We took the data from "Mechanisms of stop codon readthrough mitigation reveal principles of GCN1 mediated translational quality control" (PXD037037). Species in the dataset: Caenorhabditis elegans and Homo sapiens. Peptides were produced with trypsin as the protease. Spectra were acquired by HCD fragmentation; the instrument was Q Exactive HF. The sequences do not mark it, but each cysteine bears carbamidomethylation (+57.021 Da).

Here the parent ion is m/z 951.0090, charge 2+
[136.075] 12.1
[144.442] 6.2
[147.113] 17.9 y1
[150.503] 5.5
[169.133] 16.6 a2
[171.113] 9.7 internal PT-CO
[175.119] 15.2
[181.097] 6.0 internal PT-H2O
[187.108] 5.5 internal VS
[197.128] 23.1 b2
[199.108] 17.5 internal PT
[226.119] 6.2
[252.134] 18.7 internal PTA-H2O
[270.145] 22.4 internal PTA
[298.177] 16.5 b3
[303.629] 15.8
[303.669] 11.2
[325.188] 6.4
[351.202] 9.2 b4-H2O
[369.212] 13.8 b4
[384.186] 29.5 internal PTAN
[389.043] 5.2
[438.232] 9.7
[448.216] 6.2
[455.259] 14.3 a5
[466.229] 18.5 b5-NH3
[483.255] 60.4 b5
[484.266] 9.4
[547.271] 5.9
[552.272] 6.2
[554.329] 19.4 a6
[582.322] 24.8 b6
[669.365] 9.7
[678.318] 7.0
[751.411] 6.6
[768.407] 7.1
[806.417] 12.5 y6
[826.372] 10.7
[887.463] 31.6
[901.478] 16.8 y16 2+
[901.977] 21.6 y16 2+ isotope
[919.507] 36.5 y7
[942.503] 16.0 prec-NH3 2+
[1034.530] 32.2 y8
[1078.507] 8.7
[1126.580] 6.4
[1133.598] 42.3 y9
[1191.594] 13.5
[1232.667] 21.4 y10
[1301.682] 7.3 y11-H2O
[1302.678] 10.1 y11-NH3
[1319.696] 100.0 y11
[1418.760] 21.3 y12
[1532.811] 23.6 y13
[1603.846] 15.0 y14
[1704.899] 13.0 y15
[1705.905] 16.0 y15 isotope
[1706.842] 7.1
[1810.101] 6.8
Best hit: VPTANVSVVDLTCRLEK
Chance of being right: 99%
Monoisotopic mass: 1900.0088 Da
Matched intensity: 76%
Cleavages seen: 12 of 16
Protein: Glyceraldehyde-3-phosphate dehydrogenase (GAPDH, P04406)
Position in protein: 235-251
Organism: Homo sapiens
Neutral mass: 1900.003 Da